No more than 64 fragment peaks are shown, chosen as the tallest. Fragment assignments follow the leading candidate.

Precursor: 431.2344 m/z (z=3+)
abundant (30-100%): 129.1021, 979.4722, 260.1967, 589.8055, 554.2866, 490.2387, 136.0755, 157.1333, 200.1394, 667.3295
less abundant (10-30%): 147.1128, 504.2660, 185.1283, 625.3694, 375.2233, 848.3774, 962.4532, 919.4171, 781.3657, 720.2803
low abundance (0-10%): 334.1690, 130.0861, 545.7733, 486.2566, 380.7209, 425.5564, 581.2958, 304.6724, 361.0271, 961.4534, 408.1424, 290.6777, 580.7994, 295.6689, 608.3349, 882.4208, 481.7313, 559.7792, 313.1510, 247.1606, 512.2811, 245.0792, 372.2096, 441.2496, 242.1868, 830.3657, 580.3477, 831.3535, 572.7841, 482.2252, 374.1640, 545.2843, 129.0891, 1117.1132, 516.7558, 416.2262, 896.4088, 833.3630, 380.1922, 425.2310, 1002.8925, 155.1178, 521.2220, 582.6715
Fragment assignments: 129.1021 y1-H2O, 979.4722 y8, 260.1967 y2, 589.8055 y10++, 554.2866 y9++, 490.2387 y8++, 136.0755 imm. Y, 157.1333 a2, 200.1394 int(AK), 667.3295 y5, 147.1128 y1, 504.2660 y4, 185.1283 b2, 625.3694 b6, 375.2233 y3, 962.4532 y8-NH3, 781.3657 y6, 720.2803 int(PTNYED), 334.1690 y5++, 130.0861 y1-NH3, 545.7733 y9-NH3++, 486.2566 y4-H2O, 425.5564 precursor-NH3+++, 581.2958 y10-NH3++, 304.6724 b6-NH3++, 961.4534 y8-H2O, 408.1424 int(YED), 580.7994 y10-H2O++, 608.3349 b6-NH3, 882.4208 y7, 481.7313 y8-NH3++, 313.1510 int(PTN), 247.1606 b5-H2O++, 242.1868 y2-H2O, 545.2843 y9-H2O++, 516.7558 b9++, 425.2310 precursor-H2O+++, 521.2220 int(YEDI)
Best hit: LAKPTNYEDIK
Confidence in the match: confident
Elemental formula: C58H94N14O19; Calculated monoisotopic mass: 1290.6820 Da; Mass error: -0.5 ppm; Matched intensity: 87%; Backbone bonds with an ion: 10 of 10; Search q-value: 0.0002; Measured neutral mass: 1290.681 Da

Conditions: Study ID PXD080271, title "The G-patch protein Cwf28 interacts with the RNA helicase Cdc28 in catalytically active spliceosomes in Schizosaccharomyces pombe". The biological material was derived from Schizosaccharomyces pombe. Peptides were produced with trypsin as the protease. MS2 spectra: HCD, acquired on LTQ Orbitrap Elite.